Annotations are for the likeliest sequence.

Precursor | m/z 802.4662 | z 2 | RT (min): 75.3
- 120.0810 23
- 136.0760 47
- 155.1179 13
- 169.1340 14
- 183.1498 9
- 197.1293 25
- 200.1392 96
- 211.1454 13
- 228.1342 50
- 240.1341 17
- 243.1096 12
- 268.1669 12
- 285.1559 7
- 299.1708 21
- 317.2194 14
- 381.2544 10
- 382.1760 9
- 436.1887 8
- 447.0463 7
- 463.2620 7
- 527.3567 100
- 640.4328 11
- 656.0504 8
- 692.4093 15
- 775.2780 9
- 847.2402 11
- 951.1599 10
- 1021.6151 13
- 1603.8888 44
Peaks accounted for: 317.2194 -> y3+ +GLK, 527.3567 -> y5+ +PL, 640.4328 -> y6+ +L, 1021.6151 -> y9+ +FAY, 228.1342 -> b2+ +NL, 299.1708 -> b3+ +A, 200.1392 -> a2+, 183.1498 -> internal LP-CO, 211.1454 -> internal LP, 243.1096 -> internal ANG, 268.1669 -> internal PLG, 285.1559 -> internal NGL, 382.1760 -> internal FAY, 120.0810 -> immonium F, 136.0760 -> immonium Y
Proposed sequence: NLANGLFAYLPLGLK [0.90]
Modifications: none | Chemical formula: C77H122N18O19 | Calculated monoisotopic mass: 1602.9134 Da | Precursor mass error: +2.8 ppm | Share of listed intensity explained: 69% | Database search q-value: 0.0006 | Protein: Proline--tRNA ligase (proS, S5ZW63) | Position in protein: 15-29 | Observed mass: 1602.918 Da

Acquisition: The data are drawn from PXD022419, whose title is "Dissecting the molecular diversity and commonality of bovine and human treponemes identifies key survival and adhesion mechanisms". Experimental condition: organism: Treponema pedis; material: cell pellet. Protease for the digest: trypsin. The instrument in this experiment was Q Exactive.